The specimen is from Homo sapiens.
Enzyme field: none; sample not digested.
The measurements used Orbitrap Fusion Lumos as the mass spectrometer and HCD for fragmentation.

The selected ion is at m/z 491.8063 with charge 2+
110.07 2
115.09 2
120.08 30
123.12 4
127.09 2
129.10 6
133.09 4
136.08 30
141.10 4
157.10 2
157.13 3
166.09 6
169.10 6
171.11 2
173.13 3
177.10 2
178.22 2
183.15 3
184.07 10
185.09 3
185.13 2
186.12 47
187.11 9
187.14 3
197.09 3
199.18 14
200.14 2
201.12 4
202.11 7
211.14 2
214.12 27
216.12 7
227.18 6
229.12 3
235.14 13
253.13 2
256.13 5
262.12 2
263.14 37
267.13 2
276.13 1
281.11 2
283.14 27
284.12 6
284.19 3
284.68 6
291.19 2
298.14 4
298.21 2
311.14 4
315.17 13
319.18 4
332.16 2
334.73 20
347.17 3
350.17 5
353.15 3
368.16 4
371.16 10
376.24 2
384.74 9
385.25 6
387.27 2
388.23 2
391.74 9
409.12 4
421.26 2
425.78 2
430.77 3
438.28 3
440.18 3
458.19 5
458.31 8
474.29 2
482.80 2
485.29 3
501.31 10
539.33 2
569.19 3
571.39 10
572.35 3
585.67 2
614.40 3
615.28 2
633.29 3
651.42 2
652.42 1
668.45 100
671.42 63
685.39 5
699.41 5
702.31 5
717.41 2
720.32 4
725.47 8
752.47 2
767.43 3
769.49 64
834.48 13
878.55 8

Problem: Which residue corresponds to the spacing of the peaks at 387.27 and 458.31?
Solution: Observed difference: 71.04. Matching residue: alanine (A). Residue mass: 71.04.

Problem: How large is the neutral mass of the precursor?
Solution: Result 981.598 Da; calc: (m/z − 1.00728) × 2.

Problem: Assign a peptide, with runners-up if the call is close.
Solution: NVTPLARIV
ID confidence: 99%

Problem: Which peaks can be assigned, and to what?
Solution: y6 (668.45), y7 (769.49), a2 (186.12), b2 (214.12), y6 2+ (334.73), b3 (315.17), y5 (571.39), y4 (458.31), y7 2+ (385.25), b3-NH3 (298.14), b2-NH3 (197.09), int. PLAR (438.28), y7-H2O 2+ (376.24), y7-NH3 (752.47), y6-NH3 (651.42), y8-H2O 2+ (425.78), precursor-H2O 2+ (482.80), y3 (387.27)
Further peaks fit a co-eluting peptide: FYGIIRNV (2+), giving b2 (311.14), b3 (368.16), y3 (388.23), y4 (501.31), y5 (614.40), y6 (671.42), y7 (834.48)